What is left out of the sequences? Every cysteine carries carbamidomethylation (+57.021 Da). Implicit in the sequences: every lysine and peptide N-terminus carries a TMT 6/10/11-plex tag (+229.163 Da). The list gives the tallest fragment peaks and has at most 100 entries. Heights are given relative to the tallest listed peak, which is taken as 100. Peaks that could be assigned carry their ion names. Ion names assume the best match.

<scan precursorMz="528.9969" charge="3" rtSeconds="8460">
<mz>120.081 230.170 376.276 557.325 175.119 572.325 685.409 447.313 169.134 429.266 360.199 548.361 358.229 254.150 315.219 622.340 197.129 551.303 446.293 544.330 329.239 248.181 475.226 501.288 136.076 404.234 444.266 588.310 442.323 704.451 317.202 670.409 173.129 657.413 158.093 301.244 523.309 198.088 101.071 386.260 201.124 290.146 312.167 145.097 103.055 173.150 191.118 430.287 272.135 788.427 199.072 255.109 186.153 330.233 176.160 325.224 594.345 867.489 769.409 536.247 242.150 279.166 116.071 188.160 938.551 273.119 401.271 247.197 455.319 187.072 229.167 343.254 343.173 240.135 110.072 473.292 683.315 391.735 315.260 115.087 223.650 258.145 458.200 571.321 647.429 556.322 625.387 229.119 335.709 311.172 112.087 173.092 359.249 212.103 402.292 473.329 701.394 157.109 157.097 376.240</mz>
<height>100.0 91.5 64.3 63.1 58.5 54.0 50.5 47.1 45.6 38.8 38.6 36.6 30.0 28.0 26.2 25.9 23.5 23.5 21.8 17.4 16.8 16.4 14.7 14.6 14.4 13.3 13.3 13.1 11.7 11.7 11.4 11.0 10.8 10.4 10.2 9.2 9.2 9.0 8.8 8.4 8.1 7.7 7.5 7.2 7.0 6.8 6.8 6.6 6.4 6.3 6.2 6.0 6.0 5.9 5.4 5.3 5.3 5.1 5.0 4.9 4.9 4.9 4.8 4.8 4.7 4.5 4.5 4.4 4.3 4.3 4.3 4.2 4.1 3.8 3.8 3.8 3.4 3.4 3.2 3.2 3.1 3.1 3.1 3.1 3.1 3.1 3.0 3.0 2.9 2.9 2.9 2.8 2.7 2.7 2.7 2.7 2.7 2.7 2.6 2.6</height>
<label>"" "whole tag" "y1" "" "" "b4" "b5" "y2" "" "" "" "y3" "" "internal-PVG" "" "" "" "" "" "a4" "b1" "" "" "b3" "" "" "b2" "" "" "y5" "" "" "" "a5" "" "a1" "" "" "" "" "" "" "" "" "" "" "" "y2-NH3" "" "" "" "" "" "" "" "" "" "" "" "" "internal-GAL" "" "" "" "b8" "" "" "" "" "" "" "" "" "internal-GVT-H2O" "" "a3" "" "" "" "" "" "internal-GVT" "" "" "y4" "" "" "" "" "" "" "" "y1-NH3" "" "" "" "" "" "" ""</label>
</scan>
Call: VDGALPVGVTAK [99%]
Modifications: only the fixed ones | Calculated mass: 1583.9652 Da | Cleavages seen: 10 of 11 | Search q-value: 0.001 | Measured neutral mass: 1583.969 Da

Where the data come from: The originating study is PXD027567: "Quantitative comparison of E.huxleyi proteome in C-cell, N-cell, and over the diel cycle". The sample derives from Emiliania huxleyi. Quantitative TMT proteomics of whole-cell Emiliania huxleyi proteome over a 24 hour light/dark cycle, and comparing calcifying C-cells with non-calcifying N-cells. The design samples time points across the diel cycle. Proteolytic enzyme: trypsin. Setup: Q Exactive HF, HCD.